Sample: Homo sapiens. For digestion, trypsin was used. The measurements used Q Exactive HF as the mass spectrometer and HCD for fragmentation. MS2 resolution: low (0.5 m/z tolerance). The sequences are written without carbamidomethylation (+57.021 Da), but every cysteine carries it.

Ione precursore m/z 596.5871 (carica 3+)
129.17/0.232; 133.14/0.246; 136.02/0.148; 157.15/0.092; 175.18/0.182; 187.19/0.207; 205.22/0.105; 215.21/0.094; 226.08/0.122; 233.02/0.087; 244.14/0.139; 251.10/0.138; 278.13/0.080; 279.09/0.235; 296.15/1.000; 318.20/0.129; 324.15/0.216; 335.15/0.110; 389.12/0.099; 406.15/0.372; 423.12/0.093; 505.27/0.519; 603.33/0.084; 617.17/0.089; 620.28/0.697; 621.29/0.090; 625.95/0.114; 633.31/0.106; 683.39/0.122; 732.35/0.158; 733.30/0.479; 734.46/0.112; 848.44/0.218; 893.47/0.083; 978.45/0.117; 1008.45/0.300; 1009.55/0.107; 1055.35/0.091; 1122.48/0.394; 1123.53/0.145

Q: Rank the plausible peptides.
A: CYVDKNCDLDVACR - very high, 99%

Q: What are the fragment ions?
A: 133.14 is a1, 136.02 is Imm-Y, 157.15 is y1-18, 175.18 is y1, 296.15 is a2, 318.20 is y2-17, 324.15 is b2, 335.15 is y2, 389.12 is y3-17, 406.15 is y3, 423.12 is b3, 505.27 is y4, 603.33 is y5-17, 620.28 is y5, 621.29 is y5 isotope, 625.95 is y10^2, 633.31 is b10-18^2, 733.30 is y6, 734.46 is y6 isotope, 848.44 is y7, 1008.45 is y8, 1009.55 is y8 isotope, 1055.35 is b8, 1122.48 is y9, 1123.53 is y9 isotope

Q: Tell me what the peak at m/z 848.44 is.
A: m/z 848.44 represents y7, namely the last 7 residues (DLDVACR), charge 1+.

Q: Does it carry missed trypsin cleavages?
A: Yes, 1; the enzyme did not cut after K5.

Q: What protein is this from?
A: Aldehyde dehydrogenase, dimeric NADP-preferring (ALDH3A1, P30838), residues 217 to 230.